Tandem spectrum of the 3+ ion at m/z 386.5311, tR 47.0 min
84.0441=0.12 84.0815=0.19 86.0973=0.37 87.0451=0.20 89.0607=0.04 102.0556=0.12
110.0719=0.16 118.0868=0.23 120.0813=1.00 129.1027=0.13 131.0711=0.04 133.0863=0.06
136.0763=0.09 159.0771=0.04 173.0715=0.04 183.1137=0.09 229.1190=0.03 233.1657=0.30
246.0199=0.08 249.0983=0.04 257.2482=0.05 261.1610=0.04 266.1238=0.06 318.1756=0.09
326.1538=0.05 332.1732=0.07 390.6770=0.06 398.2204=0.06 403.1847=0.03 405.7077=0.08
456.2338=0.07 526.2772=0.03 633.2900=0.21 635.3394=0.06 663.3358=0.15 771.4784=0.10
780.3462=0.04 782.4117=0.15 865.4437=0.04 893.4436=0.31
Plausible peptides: {"FIHQHFTEV": "99%"}
Modifications: none
Elemental formula: C55H76N14O14
Theoretical neutral mass: 1156.5665 Da
Precursor error: +4.2 ppm
Matched intensity: 65%
From protein: Kelch-like protein 7 (KLHL7, Q8IXQ5)
Protein positions: 168-176
Organism: Homo sapiens
Order not fixed by the main ion series: F1-I2
Fragment matches:
120.0813 → Imm-F
86.0973 → Imm-L/I
893.4436 → b7-H2O
233.1657 → a2
118.0868 → y1
110.0719 → Imm-H
663.3358 → b5
102.0556 → Imm-E
84.0441 → Imm-E-H2O
405.7077 → b6++
332.1732 → b5++
456.2338 → b7++
398.2204 → b3
266.1238 → internal HQ
635.3394 → a5
261.1610 → b2
526.2772 → b4
229.1190 → y2-H2O
403.1847 → internal HQH

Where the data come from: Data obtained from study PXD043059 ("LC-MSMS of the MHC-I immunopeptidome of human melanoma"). Sample organism: Homo sapiens. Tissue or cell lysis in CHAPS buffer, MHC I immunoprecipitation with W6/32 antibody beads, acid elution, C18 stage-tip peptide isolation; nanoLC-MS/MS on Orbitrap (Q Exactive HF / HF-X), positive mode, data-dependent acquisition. The sample: extract: MHC class I immunoprecipitated peptides. Take into account that no protease digestion was applied to these peptides.